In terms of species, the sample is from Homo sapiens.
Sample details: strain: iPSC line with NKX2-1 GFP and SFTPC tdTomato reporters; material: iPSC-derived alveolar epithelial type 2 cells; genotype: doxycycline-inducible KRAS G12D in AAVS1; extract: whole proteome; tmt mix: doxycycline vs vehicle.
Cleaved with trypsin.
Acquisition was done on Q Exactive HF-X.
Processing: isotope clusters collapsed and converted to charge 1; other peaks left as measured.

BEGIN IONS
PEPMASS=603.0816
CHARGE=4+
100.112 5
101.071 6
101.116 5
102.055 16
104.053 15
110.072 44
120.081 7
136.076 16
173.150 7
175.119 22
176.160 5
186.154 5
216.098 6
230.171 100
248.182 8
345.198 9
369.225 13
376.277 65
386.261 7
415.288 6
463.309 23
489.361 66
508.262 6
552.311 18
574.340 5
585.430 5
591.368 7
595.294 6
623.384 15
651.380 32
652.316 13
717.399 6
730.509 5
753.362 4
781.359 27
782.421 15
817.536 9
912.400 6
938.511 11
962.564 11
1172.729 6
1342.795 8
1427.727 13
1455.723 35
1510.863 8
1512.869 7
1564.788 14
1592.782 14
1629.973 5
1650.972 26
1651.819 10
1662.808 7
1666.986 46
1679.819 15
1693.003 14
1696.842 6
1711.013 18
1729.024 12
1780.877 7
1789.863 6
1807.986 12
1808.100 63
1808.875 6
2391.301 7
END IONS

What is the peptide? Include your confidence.
(+229.16)-DYSGEMEGK(+229.16)HSQILK(+229.16)
Confidence: 99%

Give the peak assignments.
imm(Q): 101.071
imm(E): 102.055
imm(M): 104.053
imm(H): 110.072
imm(Y): 136.076
whole tag: 230.171
b1: 345.198
y1: 376.277
y2: 489.361
b2: 508.262
b3: 595.294
b4: 652.316
y4: 730.509
a5: 753.362
b5: 781.359
y5: 817.536
b6: 912.400
a9: 1427.727
b9: 1455.723
a10: 1564.788
b10: 1592.782
a11: 1651.819
b11: 1679.819
b12-H2O: 1789.863

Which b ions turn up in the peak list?
b1, b2, b3, b4, b5, b6, b9, b10 and b11.

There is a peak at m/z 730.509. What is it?
The identity of the m/z 730.509 peak is y4: the last 4 residues (QILK), charge 1+.

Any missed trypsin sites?
n = 1; after K9.

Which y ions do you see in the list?
y1, y2, y4 and y5.